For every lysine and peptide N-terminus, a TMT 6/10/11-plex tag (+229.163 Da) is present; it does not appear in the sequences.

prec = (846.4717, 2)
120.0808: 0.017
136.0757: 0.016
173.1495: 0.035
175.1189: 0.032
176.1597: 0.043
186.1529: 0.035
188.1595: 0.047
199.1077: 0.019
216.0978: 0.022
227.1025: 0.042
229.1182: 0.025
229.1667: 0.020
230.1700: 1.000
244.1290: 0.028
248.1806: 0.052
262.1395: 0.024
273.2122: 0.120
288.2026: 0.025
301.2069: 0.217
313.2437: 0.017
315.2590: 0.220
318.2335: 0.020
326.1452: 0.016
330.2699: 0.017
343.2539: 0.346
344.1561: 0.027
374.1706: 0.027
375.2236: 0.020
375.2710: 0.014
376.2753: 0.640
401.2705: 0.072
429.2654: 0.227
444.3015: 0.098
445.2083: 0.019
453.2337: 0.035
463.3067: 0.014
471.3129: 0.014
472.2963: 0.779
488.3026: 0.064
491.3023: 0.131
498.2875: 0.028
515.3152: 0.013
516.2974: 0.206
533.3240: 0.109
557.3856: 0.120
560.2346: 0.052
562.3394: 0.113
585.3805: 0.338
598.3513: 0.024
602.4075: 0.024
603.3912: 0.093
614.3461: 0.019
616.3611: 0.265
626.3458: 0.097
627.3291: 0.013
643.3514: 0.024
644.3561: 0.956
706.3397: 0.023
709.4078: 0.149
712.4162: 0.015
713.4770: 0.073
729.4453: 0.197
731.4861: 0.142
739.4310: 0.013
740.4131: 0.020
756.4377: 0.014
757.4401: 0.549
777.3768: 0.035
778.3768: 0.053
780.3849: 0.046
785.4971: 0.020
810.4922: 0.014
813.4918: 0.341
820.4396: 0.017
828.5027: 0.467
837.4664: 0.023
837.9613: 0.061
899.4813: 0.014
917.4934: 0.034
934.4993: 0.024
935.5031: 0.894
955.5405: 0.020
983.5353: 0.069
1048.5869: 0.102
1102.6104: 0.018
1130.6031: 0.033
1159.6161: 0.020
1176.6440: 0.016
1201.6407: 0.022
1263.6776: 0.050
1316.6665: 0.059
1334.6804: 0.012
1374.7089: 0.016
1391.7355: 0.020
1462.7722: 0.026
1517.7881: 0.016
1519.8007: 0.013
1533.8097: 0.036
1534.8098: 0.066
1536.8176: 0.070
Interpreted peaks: imm(F) = 120.0808 | int. PE-CO = 199.1077 | int. QS = 216.0978 | int. PE = 227.1025 | cleaved tag = 230.1700 | a1+ = 273.2122 | b1+ = 301.2069 | int. QSQ-H2O = 326.1452 | int. QSQ = 344.1561 | int. PEF = 374.1706 | y1+ = 376.2753 | a2+ = 401.2705 | b2+ = 429.2654 | int. PEFA = 445.2083 | a3+ = 488.3026 | y2+ = 491.3023 | b3-H2O+ = 498.2875 | b3+ = 516.2974 | int. PEFAD = 560.2346 | y3+ = 562.3394 | a4+ = 616.3611 | b4-H2O+ = 626.3458 | b4-NH3+ = 627.3291 | b4+ = 644.3561 | y4+ = 709.4078 | a5+ = 729.4453 | b5-H2O+ = 739.4310 | b5-NH3+ = 740.4131 | b5+ = 757.4401 | y5-H2O+ = 820.4396 | precursor-H2O++ = 837.4664 | precursor-NH3++ = 837.9613 | y6-H2O+ = 917.4934 | y6+ = 935.5031 | a7+ = 955.5405 | b7+ = 983.5353 | y7+ = 1048.5869 | a8+ = 1102.6104 | b8+ = 1130.6031 | y8-NH3+ = 1159.6161 | y8+ = 1176.6440 | b9+ = 1201.6407 | y9+ = 1263.6776 | b10+ = 1316.6665 | y10-NH3+ = 1374.7089 | y10+ = 1391.7355
Call: AQSQIPEFADK
Confidence: 0.99
Calculated monoisotopic mass: 1690.9296 Da
Matched intensity: 61%
Bond coverage: 9 of 10
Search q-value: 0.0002
Source protein: SNAPIN protein homolog (Snapin, Q9VQF9)
Protein's organism: Drosophila melanogaster
Neutral mass: 1690.929 Da
Order not fixed by the main ion series: P6-E7

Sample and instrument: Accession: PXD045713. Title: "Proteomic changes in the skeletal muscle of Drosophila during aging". Sample organism: Drosophila melanogaster. Conditions of this sample: run type: fraction series; strain: w1118; material: thorax (skeletal muscle), male; mixed conditions: age 1 week and 8 weeks; fraction: 12. Protein cleavage by trypsin. Precursors were fragmented using HCD; instrument: Orbitrap Fusion.